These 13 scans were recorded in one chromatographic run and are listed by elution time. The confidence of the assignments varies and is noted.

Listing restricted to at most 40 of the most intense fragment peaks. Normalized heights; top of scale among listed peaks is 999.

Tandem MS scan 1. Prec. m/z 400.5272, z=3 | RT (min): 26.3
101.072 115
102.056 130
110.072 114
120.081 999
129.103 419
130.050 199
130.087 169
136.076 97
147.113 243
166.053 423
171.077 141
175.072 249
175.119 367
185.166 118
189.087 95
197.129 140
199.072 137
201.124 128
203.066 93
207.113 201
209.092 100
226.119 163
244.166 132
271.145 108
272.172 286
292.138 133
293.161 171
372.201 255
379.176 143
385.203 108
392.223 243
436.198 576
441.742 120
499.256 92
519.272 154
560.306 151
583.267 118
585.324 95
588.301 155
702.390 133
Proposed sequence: DSDLSH(cam)VQNK
Confidence: doubtful, 35%
Fragment assignments: 101.072 imm Q | 110.072 imm H | 129.103 y1-H2O | 130.087 y1-NH3 | 147.113 y1 | 175.072 a2 | 203.066 b2 | 385.203 y6++ | 441.742 y7++ | 499.256 y8++

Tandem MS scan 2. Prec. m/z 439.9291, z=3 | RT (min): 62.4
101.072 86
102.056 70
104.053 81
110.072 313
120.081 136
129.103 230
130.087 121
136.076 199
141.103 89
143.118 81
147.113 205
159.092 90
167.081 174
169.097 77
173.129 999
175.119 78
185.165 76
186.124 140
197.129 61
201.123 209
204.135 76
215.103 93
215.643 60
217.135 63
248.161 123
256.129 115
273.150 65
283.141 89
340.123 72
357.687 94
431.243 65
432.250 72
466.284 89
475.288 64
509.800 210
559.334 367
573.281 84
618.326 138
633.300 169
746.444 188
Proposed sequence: SLVSK(cam)GTLVQTK
Confidence: leaning, 75%
Fragment assignments: 101.072 imm Q | 129.103 y1-H2O | 130.087 y1-NH3 | 147.113 y1 | 173.129 a2 | 201.123 b2 | 248.161 y2 | 466.284 y8++ | 475.288 y4 | 509.800 y9++ | 559.334 y10++ | 746.444 y7

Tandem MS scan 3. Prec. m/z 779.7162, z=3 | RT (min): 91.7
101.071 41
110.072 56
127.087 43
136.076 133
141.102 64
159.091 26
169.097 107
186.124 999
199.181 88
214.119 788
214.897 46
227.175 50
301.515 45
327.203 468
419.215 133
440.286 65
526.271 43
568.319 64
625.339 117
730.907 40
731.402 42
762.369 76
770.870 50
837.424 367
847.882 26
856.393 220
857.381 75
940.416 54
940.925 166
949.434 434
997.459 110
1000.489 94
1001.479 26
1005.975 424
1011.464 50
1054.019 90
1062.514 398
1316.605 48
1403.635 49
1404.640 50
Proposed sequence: NVIIWGNHSSTQYPDVNH(cam)AK
Confidence: tentative, 50%
Competing matches: NVIIWGNHSSTQYPDVNHAK(cam) - doubtful, 20%
The peaks do not settle the modification site.
Fragment assignments under the best match: 101.071 imm Q | 110.072 imm H | 136.076 imm Y | 159.091 imm W | 186.124 a2 | 199.181 int. II-CO | 214.119 b2 | 227.175 int. II | 327.203 b3 | 419.215 y7++ | 440.286 b4 | 526.271 y4 | 625.339 y5 | 770.870 y13++ | 837.424 y7 | 847.882 y15-NH3++ | 856.393 y15++ | 940.416 y16-H2O++ | 940.925 y16-NH3++ | 949.434 y16++ | 997.459 y17-NH3++ | 1000.489 y8 | 1005.975 y17++ | 1062.514 y18++

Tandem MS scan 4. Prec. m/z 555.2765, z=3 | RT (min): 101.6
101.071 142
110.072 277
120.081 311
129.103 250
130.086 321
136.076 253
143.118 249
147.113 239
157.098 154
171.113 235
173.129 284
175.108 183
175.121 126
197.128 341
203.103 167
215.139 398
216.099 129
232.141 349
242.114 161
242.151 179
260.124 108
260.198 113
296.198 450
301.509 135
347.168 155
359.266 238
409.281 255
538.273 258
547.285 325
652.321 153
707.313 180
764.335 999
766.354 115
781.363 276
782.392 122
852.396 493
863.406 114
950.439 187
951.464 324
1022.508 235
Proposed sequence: EILGTAQSVGC(cam)SIDGR picked at isotope +1
Confidence: confident, 99%
Mods: carbamidomethylation on C11 | Share of listed intensity explained: 30% | Cleavages seen: 8 of 15 | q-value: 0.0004 | Residues the ladder does not order: E1-Q7, S12-I13
Fragment assignments: 101.071 imm Q | 175.121 y1 | 215.139 a2 | 232.141 y2 | 347.168 y3 | 547.285 y5 | 707.313 y6 | 764.335 y7 | 863.406 y8 | 950.439 y9

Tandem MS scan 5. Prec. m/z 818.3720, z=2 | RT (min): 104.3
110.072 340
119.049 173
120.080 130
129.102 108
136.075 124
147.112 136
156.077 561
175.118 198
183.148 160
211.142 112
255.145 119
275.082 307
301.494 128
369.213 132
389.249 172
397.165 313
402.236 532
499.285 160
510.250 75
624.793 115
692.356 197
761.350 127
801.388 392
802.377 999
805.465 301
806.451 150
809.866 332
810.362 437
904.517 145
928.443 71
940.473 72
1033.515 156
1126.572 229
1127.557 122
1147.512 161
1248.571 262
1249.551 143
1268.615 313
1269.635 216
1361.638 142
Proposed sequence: NC(cam)LTNFH(cam)GMDLTR
Confidence: tentative, 55%
Competing matches: NC(cam)LTNFHGM(cam)DLTR - doubtful, 10%
The peaks do not settle the modification site.
Fragment assignments under the best match: 110.072 imm H | 120.080 imm F | 175.118 y1 | 275.082 b2 | 389.249 y3 | 624.793 y10++ | 761.350 y12++ | 809.866 parent-NH3++ | 810.362 parent-NH3++ iso1 | 1147.512 y9 | 1248.571 y10 | 1361.638 y11

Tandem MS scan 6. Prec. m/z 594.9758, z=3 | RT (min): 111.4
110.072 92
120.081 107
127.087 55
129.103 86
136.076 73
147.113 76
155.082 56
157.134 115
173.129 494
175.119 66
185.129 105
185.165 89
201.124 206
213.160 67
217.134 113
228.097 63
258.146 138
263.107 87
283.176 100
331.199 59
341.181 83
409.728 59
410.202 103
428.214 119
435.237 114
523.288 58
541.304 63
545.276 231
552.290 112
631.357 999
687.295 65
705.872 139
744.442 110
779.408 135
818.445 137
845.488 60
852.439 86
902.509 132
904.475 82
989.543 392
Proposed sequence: AGPFANIAHGNSSILADK
Confidence: tentative, 60%
Fragment assignments: 110.072 imm H | 120.081 imm F | 129.103 y1-H2O | 147.113 y1 | 552.290 y16+++ | 705.872 y14++ | 779.408 y15++ | 904.475 y9

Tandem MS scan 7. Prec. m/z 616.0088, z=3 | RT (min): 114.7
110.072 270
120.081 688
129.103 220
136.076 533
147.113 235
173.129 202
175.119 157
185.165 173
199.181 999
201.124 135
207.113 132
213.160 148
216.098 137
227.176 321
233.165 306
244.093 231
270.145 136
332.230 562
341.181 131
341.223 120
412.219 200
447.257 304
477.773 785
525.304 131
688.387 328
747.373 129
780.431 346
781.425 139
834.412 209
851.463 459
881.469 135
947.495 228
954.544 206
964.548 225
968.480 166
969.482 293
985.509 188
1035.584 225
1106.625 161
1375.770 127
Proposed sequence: IINEPTAAAIAYGLDKGK picked at isotope +1
Confidence: confident, 99%
Mods: none | Share of listed intensity explained: 58% | Cleavages seen: 11 of 17 | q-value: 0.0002 | Residues the ladder does not order: P5-A7, Y12-L14, K16-G17
Fragment assignments: 129.103 y1-H2O | 136.076 imm Y | 147.113 y1 | 199.181 a2 | 216.098 int. NE-CO | 227.176 b2 | 244.093 int. NE | 270.145 int. PTA | 332.230 y3 | 341.181 int. PTAA | 341.223 b3 | 412.219 int. PTAAA | 447.257 y4 | 525.304 int. PTAAAI | 688.387 y14++ | 780.431 y7 | 851.463 y8 | 881.469 b9 | 964.548 y9 | 1035.584 y10 | 1106.625 y11 | 1375.770 y14

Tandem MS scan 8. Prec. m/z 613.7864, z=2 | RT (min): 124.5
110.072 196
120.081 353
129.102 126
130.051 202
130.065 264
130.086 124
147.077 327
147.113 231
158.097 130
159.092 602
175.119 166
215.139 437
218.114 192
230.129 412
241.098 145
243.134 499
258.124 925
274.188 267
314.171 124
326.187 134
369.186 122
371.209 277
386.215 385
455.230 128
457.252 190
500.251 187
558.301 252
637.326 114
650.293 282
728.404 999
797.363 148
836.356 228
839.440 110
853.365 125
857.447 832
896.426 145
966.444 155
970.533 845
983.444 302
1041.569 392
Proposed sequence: LEFWC(cam)TDVR picked at isotope +1
Confidence: confident, 98%
Mods: carbamidomethylation on C5 | Share of listed intensity explained: 24% | Cleavages seen: 4 of 8 | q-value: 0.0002 | Residues the ladder does not order: L1-E2, F3-W4, C5-D7
Fragment assignments: 120.081 imm F | 159.092 imm W | 175.119 y1 | 215.139 a2 | 243.134 b2 | 274.188 y2 | 650.293 y5 | 983.444 y7

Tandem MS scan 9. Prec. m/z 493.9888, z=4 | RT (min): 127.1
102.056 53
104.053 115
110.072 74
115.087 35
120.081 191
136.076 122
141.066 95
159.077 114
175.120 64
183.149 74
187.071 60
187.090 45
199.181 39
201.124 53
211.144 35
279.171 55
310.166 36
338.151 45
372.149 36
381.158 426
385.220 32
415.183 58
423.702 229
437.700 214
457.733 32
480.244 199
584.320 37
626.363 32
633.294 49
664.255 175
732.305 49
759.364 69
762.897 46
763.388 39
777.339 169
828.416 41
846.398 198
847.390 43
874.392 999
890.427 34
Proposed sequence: GEMMDLQ(deam)HGSLFLQTHK
Confidence: leaning, 70%
Fragment assignments: 102.056 imm E | 104.053 imm M | 110.072 imm H | 120.081 imm F | 159.077 a2 | 187.071 b2 | 385.220 y3 | 584.320 y10++ | 626.363 y5 | 762.897 y13++ | 828.416 y14++

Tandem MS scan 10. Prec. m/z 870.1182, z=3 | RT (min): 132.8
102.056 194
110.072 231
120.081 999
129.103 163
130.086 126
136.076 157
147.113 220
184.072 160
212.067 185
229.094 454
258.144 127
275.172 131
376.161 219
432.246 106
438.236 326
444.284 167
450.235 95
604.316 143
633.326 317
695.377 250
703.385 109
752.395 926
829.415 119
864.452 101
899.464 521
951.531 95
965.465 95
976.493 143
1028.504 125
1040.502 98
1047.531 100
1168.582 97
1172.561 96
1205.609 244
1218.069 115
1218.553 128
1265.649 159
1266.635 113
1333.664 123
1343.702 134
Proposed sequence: KPADLQNLAPGTHPPFITYN(deam)GEVK
Confidence: tentative, 55%
Fragment assignments: 102.056 imm E | 110.072 imm H | 120.081 imm F | 129.103 y1-H2O | 130.086 y1-NH3 | 136.076 imm Y | 147.113 y1 | 432.246 y4 | 633.326 y11++ | 829.415 y15++ | 864.452 parent-NH3+++ | 951.531 b9 | 1168.582 y10 | 1265.649 y11 | 1343.702 b13

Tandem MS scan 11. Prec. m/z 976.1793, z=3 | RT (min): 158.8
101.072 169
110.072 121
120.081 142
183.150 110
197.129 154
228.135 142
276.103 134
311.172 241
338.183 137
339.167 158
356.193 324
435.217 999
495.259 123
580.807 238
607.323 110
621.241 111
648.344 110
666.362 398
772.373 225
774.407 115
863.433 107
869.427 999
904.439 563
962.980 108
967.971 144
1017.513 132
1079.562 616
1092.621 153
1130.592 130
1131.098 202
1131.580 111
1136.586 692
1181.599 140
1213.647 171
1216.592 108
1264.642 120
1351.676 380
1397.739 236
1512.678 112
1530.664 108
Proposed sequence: QVQPVNPPTQALTTVSQGPLPPGWEQR picked at isotope +1
Confidence: fairly confident, 90%
Mods: none | Share of listed intensity explained: 66% | Cleavages seen: 9 of 26 | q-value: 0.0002 | Residues the ladder does not order: Q1-V2, P4-N6, P7-V15, P19-L20, P22-R27
Fragment assignments: 101.072 a1 | 197.129 int. PV | 228.135 b2 | 311.172 int. PVN | 338.183 b3-H2O | 339.167 b3-NH3 | 356.193 b3 | 435.217 y7++ | 495.259 int. PPTQA | 648.344 b6-H2O | 666.362 b6 | 772.373 y6 | 869.427 y7 | 1079.562 y9 | 1130.592 y21++ | 1131.098 y21++ iso1 | 1136.586 y10 | 1264.642 y11 | 1351.676 y12

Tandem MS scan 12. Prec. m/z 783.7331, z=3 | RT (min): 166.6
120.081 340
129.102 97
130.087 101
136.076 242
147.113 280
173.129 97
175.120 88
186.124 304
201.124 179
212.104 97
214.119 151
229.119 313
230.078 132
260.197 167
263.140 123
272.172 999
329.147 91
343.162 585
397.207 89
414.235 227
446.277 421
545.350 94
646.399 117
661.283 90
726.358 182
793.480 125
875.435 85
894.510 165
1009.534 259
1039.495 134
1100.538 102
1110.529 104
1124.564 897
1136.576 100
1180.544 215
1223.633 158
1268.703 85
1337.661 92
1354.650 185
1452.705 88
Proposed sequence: unassigned

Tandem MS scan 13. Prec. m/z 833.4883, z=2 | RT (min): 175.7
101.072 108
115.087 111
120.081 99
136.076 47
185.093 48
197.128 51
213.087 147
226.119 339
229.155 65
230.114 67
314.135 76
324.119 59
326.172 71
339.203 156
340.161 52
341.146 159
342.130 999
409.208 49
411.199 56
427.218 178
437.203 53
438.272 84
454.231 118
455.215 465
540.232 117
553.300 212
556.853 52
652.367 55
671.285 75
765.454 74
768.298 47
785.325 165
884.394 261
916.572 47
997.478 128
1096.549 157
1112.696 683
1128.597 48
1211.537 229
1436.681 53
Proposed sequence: (+26)-EGEIVPVEITISLLK
Confidence: tentative, 40%
Fragment assignments: 185.093 a2 | 197.128 int. VP | 213.087 b2 | 314.135 a3 | 324.119 b3-H2O | 326.172 int. PVE | 342.130 b3 | 427.218 a4 | 437.203 b4-H2O | 455.215 b4 | 556.853 y10++ | 916.572 y8 | 1112.696 y10

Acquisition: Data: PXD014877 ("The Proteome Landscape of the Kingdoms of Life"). Experimental condition: organism: Gallus gallus; fraction: high-pH fraction 7. The protease used was trypsin. Precursors were fragmented using HCD; instrument: Q Exactive.